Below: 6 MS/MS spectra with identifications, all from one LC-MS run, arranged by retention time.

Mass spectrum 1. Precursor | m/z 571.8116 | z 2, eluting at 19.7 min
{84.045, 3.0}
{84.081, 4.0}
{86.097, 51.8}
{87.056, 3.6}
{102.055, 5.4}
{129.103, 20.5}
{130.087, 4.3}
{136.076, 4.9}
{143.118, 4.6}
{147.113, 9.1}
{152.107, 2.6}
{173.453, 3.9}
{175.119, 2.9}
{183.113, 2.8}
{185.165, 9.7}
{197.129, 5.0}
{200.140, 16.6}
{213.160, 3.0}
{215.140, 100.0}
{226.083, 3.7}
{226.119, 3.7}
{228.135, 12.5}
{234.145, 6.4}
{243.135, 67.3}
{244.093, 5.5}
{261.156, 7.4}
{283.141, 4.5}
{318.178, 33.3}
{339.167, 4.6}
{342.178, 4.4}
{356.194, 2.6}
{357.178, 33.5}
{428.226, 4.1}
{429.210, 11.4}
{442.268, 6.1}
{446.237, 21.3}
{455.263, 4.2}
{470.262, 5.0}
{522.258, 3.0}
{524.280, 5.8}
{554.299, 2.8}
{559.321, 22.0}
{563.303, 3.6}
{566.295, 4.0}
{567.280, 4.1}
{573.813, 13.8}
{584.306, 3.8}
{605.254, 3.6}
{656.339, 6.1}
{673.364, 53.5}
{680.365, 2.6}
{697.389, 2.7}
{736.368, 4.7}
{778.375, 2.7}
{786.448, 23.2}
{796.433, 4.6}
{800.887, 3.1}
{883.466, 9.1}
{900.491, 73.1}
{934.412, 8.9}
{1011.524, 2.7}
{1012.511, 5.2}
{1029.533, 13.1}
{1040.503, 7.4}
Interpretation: LENLNLQGNK
Posterior probability: 0.99
Lower-ranked matches: none close
Formula: C48H83N15O17
Precursor mass error: -0.4 ppm
Neutral mass: 1141.609 Da
Stretches of unproven order: none
Labelled peaks:
{84.045, 3.0} = immonium E-H2O
{84.081, 4.0} = immonium K-NH3
{86.097, 51.8} = immonium L/I
{87.056, 3.6} = immonium N
{102.055, 5.4} = immonium E
{129.103, 20.5} = y1-H2O
{130.087, 4.3} = y1-NH3
{136.076, 4.9} = none
{143.118, 4.6} = none
{147.113, 9.1} = y1
{152.107, 2.6} = none
{173.453, 3.9} = none
{175.119, 2.9} = none
{183.113, 2.8} = none
{185.165, 9.7} = none
{197.129, 5.0} = none
{200.140, 16.6} = int. NL-CO
{213.160, 3.0} = none
{215.140, 100.0} = a2
{226.083, 3.7} = int. EN-H2O
{226.119, 3.7} = none
{228.135, 12.5} = int. NL
{234.145, 6.4} = none
{243.135, 67.3} = b2
{244.093, 5.5} = int. EN
{261.156, 7.4} = y2
{283.141, 4.5} = none
{318.178, 33.3} = y3
{339.167, 4.6} = b3-H2O
{342.178, 4.4} = int. NLN
{356.194, 2.6} = int. NLQ
{357.178, 33.5} = b3
{428.226, 4.1} = y4-H2O
{429.210, 11.4} = y4-NH3
{442.268, 6.1} = a4
{446.237, 21.3} = y4
{455.263, 4.2} = int. NLNL
{470.262, 5.0} = b4
{522.258, 3.0} = none
{524.280, 5.8} = none
{554.299, 2.8} = none
{559.321, 22.0} = y5
{563.303, 3.6} = precursor-NH3(2+)
{566.295, 4.0} = b5-H2O
{567.280, 4.1} = b5-NH3
{573.813, 13.8} = none
{584.306, 3.8} = b5
{605.254, 3.6} = none
{656.339, 6.1} = y6-NH3
{673.364, 53.5} = y6
{680.365, 2.6} = b6-NH3
{697.389, 2.7} = b6
{736.368, 4.7} = none
{778.375, 2.7} = none
{786.448, 23.2} = y7
{796.433, 4.6} = none
{800.887, 3.1} = none
{883.466, 9.1} = y8-NH3
{900.491, 73.1} = y8
{934.412, 8.9} = none
{1011.524, 2.7} = y9-H2O
{1012.511, 5.2} = y9-NH3
{1029.533, 13.1} = y9
{1040.503, 7.4} = none

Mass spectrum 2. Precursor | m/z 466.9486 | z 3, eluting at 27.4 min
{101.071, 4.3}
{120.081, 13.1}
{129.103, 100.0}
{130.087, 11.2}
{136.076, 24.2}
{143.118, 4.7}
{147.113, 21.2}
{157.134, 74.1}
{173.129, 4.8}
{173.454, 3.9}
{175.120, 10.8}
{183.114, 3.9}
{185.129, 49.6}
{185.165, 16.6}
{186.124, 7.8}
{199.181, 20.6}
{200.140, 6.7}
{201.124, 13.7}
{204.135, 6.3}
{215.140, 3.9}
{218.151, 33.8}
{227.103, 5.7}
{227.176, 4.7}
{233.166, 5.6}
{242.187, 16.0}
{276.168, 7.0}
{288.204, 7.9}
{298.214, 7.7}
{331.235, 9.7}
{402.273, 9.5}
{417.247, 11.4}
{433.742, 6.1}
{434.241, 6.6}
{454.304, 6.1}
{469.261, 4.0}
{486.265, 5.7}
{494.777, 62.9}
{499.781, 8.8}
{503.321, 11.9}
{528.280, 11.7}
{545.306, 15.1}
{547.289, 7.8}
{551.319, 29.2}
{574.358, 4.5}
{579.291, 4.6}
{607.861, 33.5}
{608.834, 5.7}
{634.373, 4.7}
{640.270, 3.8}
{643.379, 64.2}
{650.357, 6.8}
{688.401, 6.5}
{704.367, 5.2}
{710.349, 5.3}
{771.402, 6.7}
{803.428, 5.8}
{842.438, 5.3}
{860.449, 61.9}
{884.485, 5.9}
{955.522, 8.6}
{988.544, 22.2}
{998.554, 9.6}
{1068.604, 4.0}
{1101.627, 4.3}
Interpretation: IALLKGDNATAIAK
Posterior probability: 0.99
Lower-ranked matches: none close
Formula: C62H111N17O19
Precursor mass error: -0.2 ppm
Neutral mass: 1397.824 Da
Stretches of unproven order: none
Labelled peaks:
{101.071, 4.3} = none
{120.081, 13.1} = none
{129.103, 100.0} = y1-H2O
{130.087, 11.2} = y1-NH3
{136.076, 24.2} = none
{143.118, 4.7} = none
{147.113, 21.2} = y1
{157.134, 74.1} = a2
{173.129, 4.8} = none
{173.454, 3.9} = none
{175.120, 10.8} = none
{183.114, 3.9} = none
{185.129, 49.6} = b2
{185.165, 16.6} = none
{186.124, 7.8} = int. KG
{199.181, 20.6} = int. LL-CO
{200.140, 6.7} = y2-H2O
{201.124, 13.7} = y2-NH3
{204.135, 6.3} = none
{215.140, 3.9} = none
{218.151, 33.8} = y2
{227.103, 5.7} = none
{227.176, 4.7} = int. LL
{233.166, 5.6} = none
{242.187, 16.0} = int. LK
{276.168, 7.0} = none
{288.204, 7.9} = none
{298.214, 7.7} = b3
{331.235, 9.7} = y3
{402.273, 9.5} = y4
{417.247, 11.4} = none
{433.742, 6.1} = none
{434.241, 6.6} = none
{454.304, 6.1} = none
{469.261, 4.0} = none
{486.265, 5.7} = y10-NH3(2+)
{494.777, 62.9} = y10(2+)
{499.781, 8.8} = none
{503.321, 11.9} = y5
{528.280, 11.7} = none
{545.306, 15.1} = none
{547.289, 7.8} = none
{551.319, 29.2} = y11(2+)
{574.358, 4.5} = y6
{579.291, 4.6} = none
{607.861, 33.5} = y12(2+)
{608.834, 5.7} = none
{634.373, 4.7} = y13-H2O(2+)
{640.270, 3.8} = none
{643.379, 64.2} = y13(2+)
{650.357, 6.8} = none
{688.401, 6.5} = y7
{704.367, 5.2} = none
{710.349, 5.3} = none
{771.402, 6.7} = none
{803.428, 5.8} = y8
{842.438, 5.3} = y9-H2O
{860.449, 61.9} = y9
{884.485, 5.9} = none
{955.522, 8.6} = none
{988.544, 22.2} = y10
{998.554, 9.6} = none
{1068.604, 4.0} = b11
{1101.627, 4.3} = y11

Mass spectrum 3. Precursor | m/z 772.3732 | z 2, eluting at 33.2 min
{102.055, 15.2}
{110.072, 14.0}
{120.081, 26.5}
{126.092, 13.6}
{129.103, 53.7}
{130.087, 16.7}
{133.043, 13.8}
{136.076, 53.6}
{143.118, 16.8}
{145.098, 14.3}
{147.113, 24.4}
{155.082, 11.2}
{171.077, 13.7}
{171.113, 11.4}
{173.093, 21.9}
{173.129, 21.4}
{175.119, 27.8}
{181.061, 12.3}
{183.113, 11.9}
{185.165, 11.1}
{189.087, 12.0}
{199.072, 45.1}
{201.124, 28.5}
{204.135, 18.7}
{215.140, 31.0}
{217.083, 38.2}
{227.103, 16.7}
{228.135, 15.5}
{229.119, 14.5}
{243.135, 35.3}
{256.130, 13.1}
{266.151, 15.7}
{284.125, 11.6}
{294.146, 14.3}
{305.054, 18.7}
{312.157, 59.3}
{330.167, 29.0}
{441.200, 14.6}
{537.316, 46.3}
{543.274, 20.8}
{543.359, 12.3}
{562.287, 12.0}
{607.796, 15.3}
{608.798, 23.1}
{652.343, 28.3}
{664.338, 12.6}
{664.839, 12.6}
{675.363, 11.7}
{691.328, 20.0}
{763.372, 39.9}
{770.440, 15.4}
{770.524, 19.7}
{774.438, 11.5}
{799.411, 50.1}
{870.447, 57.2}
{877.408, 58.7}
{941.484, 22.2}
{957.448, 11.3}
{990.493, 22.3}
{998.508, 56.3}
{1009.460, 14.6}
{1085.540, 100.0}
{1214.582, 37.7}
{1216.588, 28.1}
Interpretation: ESLESGAAFDSFRK
Posterior probability: 0.99
Lower-ranked matches: none close
Formula: C67H102N18O24
Precursor mass error: +0.3 ppm
Neutral mass: 1542.732 Da
Stretches of unproven order: E1-S2, S11-R13
Labelled peaks:
{102.055, 15.2} = a1
{110.072, 14.0} = none
{120.081, 26.5} = immonium F
{126.092, 13.6} = none
{129.103, 53.7} = y1-H2O
{130.087, 16.7} = y1-NH3
{133.043, 13.8} = none
{136.076, 53.6} = none
{143.118, 16.8} = none
{145.098, 14.3} = none
{147.113, 24.4} = y1
{155.082, 11.2} = none
{171.077, 13.7} = none
{171.113, 11.4} = none
{173.093, 21.9} = none
{173.129, 21.4} = int. SL-CO
{175.119, 27.8} = none
{181.061, 12.3} = none
{183.113, 11.9} = int. SL-H2O
{185.165, 11.1} = none
{189.087, 12.0} = a2
{199.072, 45.1} = b2-H2O
{201.124, 28.5} = int. SL
{204.135, 18.7} = none
{215.140, 31.0} = int. LE-CO
{217.083, 38.2} = b2
{227.103, 16.7} = none
{228.135, 15.5} = none
{229.119, 14.5} = none
{243.135, 35.3} = int. LE
{256.130, 13.1} = none
{266.151, 15.7} = none
{284.125, 11.6} = none
{294.146, 14.3} = none
{305.054, 18.7} = none
{312.157, 59.3} = b3-H2O
{330.167, 29.0} = b3
{441.200, 14.6} = b4-H2O
{537.316, 46.3} = y4
{543.274, 20.8} = y10(2+)
{543.359, 12.3} = none
{562.287, 12.0} = none
{607.796, 15.3} = y11(2+)
{608.798, 23.1} = none
{652.343, 28.3} = y5
{664.338, 12.6} = y12(2+)
{664.839, 12.6} = y12(2+)+i
{675.363, 11.7} = none
{691.328, 20.0} = none
{763.372, 39.9} = precursor-H2O(2+)
{770.440, 15.4} = none
{770.524, 19.7} = none
{774.438, 11.5} = none
{799.411, 50.1} = y6
{870.447, 57.2} = y7
{877.408, 58.7} = none
{941.484, 22.2} = y8
{957.448, 11.3} = none
{990.493, 22.3} = none
{998.508, 56.3} = y9
{1009.460, 14.6} = none
{1085.540, 100.0} = y10
{1214.582, 37.7} = y11
{1216.588, 28.1} = none

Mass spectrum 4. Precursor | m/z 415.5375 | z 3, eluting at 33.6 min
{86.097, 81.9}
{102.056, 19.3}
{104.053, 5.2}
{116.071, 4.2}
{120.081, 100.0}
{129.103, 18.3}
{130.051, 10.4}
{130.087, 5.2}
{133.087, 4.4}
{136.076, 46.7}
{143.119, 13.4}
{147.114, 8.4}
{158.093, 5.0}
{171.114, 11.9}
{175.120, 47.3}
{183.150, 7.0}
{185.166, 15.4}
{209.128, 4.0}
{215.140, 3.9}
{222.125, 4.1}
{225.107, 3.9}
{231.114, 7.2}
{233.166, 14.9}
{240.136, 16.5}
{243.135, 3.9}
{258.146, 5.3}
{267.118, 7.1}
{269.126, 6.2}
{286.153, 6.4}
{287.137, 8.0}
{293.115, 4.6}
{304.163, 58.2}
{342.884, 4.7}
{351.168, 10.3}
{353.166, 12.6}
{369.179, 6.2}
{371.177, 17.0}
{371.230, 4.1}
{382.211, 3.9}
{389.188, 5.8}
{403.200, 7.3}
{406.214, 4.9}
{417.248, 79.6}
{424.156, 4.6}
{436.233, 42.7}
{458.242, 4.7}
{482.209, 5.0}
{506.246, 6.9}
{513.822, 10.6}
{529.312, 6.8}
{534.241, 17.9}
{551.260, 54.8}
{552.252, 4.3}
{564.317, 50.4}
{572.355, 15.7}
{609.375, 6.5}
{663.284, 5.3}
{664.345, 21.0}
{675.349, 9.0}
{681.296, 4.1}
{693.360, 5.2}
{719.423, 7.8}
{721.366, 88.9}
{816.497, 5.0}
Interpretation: EKMYEFLER
Posterior probability: 0.99
Lower-ranked matches: none close
Formula: C56H85N13O17S
Precursor mass error: -0.0 ppm
Neutral mass: 1243.591 Da
Stretches of unproven order: E1-K2
Labelled peaks:
{86.097, 81.9} = immonium L/I
{102.056, 19.3} = a1
{104.053, 5.2} = immonium M
{116.071, 4.2} = none
{120.081, 100.0} = immonium F
{129.103, 18.3} = none
{130.051, 10.4} = none
{130.087, 5.2} = none
{133.087, 4.4} = none
{136.076, 46.7} = immonium Y
{143.119, 13.4} = none
{147.114, 8.4} = none
{158.093, 5.0} = y1-NH3
{171.114, 11.9} = none
{175.120, 47.3} = y1
{183.150, 7.0} = none
{185.166, 15.4} = none
{209.128, 4.0} = y3(2+)
{215.140, 3.9} = int. LE-CO
{222.125, 4.1} = none
{225.107, 3.9} = none
{231.114, 7.2} = none
{233.166, 14.9} = none
{240.136, 16.5} = b2-H2O
{243.135, 3.9} = int. LE
{258.146, 5.3} = b2
{267.118, 7.1} = none
{269.126, 6.2} = none
{286.153, 6.4} = y2-H2O
{287.137, 8.0} = y2-NH3
{293.115, 4.6} = int. YE
{304.163, 58.2} = y2
{342.884, 4.7} = none
{351.168, 10.3} = none
{353.166, 12.6} = none
{369.179, 6.2} = none
{371.177, 17.0} = b3-H2O
{371.230, 4.1} = none
{382.211, 3.9} = none
{389.188, 5.8} = b3
{403.200, 7.3} = none
{406.214, 4.9} = none
{417.248, 79.6} = y3
{424.156, 4.6} = int. MYE
{436.233, 42.7} = none
{458.242, 4.7} = none
{482.209, 5.0} = none
{506.246, 6.9} = none
{513.822, 10.6} = none
{529.312, 6.8} = none
{534.241, 17.9} = b4-H2O
{551.260, 54.8} = none
{552.252, 4.3} = b4
{564.317, 50.4} = y4
{572.355, 15.7} = none
{609.375, 6.5} = none
{663.284, 5.3} = b5-H2O
{664.345, 21.0} = none
{675.349, 9.0} = y5-H2O
{681.296, 4.1} = b5
{693.360, 5.2} = y5
{719.423, 7.8} = none
{721.366, 88.9} = none
{816.497, 5.0} = none

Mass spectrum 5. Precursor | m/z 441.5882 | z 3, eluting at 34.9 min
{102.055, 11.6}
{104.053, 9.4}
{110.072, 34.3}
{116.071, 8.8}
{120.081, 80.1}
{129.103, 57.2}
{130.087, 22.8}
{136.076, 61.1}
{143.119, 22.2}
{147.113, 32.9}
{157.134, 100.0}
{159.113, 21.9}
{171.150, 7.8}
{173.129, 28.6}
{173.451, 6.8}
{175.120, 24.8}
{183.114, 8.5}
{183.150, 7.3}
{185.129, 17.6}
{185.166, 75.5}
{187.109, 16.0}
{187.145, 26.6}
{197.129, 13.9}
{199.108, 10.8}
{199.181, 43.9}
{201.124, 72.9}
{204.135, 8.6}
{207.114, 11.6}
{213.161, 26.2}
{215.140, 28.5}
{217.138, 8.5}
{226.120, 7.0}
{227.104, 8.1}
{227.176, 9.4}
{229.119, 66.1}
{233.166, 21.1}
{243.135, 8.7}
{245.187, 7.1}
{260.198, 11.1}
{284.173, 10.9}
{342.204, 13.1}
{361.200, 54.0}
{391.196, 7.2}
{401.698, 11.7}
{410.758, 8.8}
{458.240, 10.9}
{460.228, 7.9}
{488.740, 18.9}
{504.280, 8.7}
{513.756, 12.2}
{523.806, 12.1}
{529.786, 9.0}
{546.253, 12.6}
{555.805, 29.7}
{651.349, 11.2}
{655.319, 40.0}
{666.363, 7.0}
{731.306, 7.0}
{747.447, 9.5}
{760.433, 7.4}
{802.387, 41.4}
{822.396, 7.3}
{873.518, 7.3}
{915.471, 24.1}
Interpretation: VLPEHNLLM(ox)IK
Posterior probability: 0.90
Lower-ranked matches: none close
Formula: C60H103N15O16S
Precursor mass error: -0.0 ppm
Neutral mass: 1321.743 Da
Stretches of unproven order: V1-L2, P3-H5, N6-M9
Labelled peaks:
{102.055, 11.6} = immonium E
{104.053, 9.4} = immonium M
{110.072, 34.3} = immonium H
{116.071, 8.8} = none
{120.081, 80.1} = none
{129.103, 57.2} = y1-H2O
{130.087, 22.8} = y1-NH3
{136.076, 61.1} = none
{143.119, 22.2} = none
{147.113, 32.9} = y1
{157.134, 100.0} = none
{159.113, 21.9} = none
{171.150, 7.8} = none
{173.129, 28.6} = none
{173.451, 6.8} = none
{175.120, 24.8} = none
{183.114, 8.5} = none
{183.150, 7.3} = none
{185.129, 17.6} = none
{185.166, 75.5} = a2
{187.109, 16.0} = none
{187.145, 26.6} = none
{197.129, 13.9} = none
{199.108, 10.8} = none
{199.181, 43.9} = none
{201.124, 72.9} = none
{204.135, 8.6} = none
{207.114, 11.6} = none
{213.161, 26.2} = b2
{215.140, 28.5} = none
{217.138, 8.5} = none
{226.120, 7.0} = none
{227.104, 8.1} = none
{227.176, 9.4} = none
{229.119, 66.1} = none
{233.166, 21.1} = none
{243.135, 8.7} = none
{245.187, 7.1} = none
{260.198, 11.1} = y2
{284.173, 10.9} = none
{342.204, 13.1} = none
{361.200, 54.0} = none
{391.196, 7.2} = none
{401.698, 11.7} = none
{410.758, 8.8} = none
{458.240, 10.9} = none
{460.228, 7.9} = none
{488.740, 18.9} = none
{504.280, 8.7} = none
{513.756, 12.2} = none
{523.806, 12.1} = y9-CH4SO(2+)
{529.786, 9.0} = none
{546.253, 12.6} = none
{555.805, 29.7} = y9(2+)
{651.349, 11.2} = none
{655.319, 40.0} = none
{666.363, 7.0} = none
{731.306, 7.0} = none
{747.447, 9.5} = y6
{760.433, 7.4} = none
{802.387, 41.4} = none
{822.396, 7.3} = none
{873.518, 7.3} = none
{915.471, 24.1} = none

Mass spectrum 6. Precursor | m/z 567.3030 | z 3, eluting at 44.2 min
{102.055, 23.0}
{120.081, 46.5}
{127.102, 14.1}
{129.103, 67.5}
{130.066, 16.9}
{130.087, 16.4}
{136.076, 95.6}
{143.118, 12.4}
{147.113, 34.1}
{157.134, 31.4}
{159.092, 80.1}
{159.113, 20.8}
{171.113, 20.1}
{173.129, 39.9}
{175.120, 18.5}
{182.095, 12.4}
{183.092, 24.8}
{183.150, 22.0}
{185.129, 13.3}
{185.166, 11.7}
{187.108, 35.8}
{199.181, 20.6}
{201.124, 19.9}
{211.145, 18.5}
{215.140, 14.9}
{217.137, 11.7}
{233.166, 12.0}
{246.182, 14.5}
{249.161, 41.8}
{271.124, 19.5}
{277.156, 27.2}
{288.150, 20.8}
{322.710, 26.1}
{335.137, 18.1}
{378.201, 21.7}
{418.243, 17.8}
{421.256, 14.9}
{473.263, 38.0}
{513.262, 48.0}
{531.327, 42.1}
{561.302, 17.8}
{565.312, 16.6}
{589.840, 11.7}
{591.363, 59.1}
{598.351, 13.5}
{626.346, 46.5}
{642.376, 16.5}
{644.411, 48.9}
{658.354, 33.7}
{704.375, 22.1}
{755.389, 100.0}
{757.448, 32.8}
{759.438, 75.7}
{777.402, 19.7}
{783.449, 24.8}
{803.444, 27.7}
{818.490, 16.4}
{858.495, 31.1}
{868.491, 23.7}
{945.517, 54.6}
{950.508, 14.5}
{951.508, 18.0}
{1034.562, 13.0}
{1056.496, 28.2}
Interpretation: MRPQLEWDLIRDK
Posterior probability: 0.99
Lower-ranked matches: none close
Formula: C75H122N22O21S
Precursor mass error: -0.2 ppm
Neutral mass: 1698.887 Da
Stretches of unproven order: M1-R2, R11-D12
Labelled peaks:
{102.055, 23.0} = immonium E
{120.081, 46.5} = none
{127.102, 14.1} = none
{129.103, 67.5} = y1-H2O
{130.066, 16.9} = none
{130.087, 16.4} = y1-NH3
{136.076, 95.6} = none
{143.118, 12.4} = none
{147.113, 34.1} = y1
{157.134, 31.4} = none
{159.092, 80.1} = immonium W
{159.113, 20.8} = none
{171.113, 20.1} = none
{173.129, 39.9} = none
{175.120, 18.5} = none
{182.095, 12.4} = none
{183.092, 24.8} = none
{183.150, 22.0} = none
{185.129, 13.3} = none
{185.166, 11.7} = none
{187.108, 35.8} = none
{199.181, 20.6} = none
{201.124, 19.9} = none
{211.145, 18.5} = none
{215.140, 14.9} = none
{217.137, 11.7} = none
{233.166, 12.0} = none
{246.182, 14.5} = none
{249.161, 41.8} = none
{271.124, 19.5} = b2-NH3
{277.156, 27.2} = none
{288.150, 20.8} = b2
{322.710, 26.1} = y5(2+)
{335.137, 18.1} = none
{378.201, 21.7} = b6(2+)
{418.243, 17.8} = y3
{421.256, 14.9} = none
{473.263, 38.0} = y7(2+)
{513.262, 48.0} = b4
{531.327, 42.1} = y4
{561.302, 17.8} = precursor-H2O(3+)
{565.312, 16.6} = none
{589.840, 11.7} = none
{591.363, 59.1} = none
{598.351, 13.5} = a5
{626.346, 46.5} = b5
{642.376, 16.5} = none
{644.411, 48.9} = y5
{658.354, 33.7} = y10(2+)
{704.375, 22.1} = none
{755.389, 100.0} = b6
{757.448, 32.8} = none
{759.438, 75.7} = y6
{777.402, 19.7} = b12(2+)
{783.449, 24.8} = none
{803.444, 27.7} = none
{818.490, 16.4} = none
{858.495, 31.1} = none
{868.491, 23.7} = none
{945.517, 54.6} = y7
{950.508, 14.5} = none
{951.508, 18.0} = none
{1034.562, 13.0} = none
{1056.496, 28.2} = b8
Probable second peptide in the scan: VSENIGIFVR, 2+, precursor 567.32. Ions: y1 175.120, b2 187.108, y3 421.256, y5 591.363, y7 818.490, y9 1034.562

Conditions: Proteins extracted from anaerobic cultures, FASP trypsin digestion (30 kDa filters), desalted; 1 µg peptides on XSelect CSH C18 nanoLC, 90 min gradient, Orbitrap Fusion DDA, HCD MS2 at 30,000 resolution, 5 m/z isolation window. Recorded for this sample: organism: mouse cecal microbiota; treatment: 100% U-13C glucose labelling; medium: deoxygenated M9 medium with 0.3 g/L sodium thioglycolate; setting: anaerobic incubation. Digest: trypsin. Acquired on Orbitrap Fusion Lumos with HCD.